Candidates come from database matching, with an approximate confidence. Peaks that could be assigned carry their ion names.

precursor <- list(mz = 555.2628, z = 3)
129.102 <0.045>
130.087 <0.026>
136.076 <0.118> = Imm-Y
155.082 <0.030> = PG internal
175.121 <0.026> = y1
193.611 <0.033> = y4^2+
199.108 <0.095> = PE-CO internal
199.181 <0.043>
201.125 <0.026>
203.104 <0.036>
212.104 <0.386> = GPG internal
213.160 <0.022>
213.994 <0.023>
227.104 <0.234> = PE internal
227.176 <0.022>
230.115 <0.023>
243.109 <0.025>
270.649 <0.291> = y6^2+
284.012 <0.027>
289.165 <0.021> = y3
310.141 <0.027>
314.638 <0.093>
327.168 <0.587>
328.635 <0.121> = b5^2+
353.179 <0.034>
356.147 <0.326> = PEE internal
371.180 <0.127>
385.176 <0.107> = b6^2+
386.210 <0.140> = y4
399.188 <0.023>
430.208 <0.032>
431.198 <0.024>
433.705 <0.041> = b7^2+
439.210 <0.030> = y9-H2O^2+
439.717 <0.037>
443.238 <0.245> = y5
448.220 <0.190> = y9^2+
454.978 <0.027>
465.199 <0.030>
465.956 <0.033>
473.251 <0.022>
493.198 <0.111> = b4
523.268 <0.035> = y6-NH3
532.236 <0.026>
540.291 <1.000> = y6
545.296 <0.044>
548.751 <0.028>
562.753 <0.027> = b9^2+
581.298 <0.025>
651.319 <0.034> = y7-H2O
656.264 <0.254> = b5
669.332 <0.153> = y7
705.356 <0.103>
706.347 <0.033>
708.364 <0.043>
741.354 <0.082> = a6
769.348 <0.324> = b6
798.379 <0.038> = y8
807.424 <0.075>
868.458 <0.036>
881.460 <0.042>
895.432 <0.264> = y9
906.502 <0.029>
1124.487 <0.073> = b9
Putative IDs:
1) AHM(+15.99)HYLPEEPGPGGR	99%
PTMs: oxidation on M3
Formula: C72H106N22O22S
Precursor mass error: +5.6 ppm
Source protein: Autophagy-related protein 9B (ATG9B, Q674R7)

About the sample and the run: The biological material was derived from Homo sapiens. Peptides were fragmented with HCD.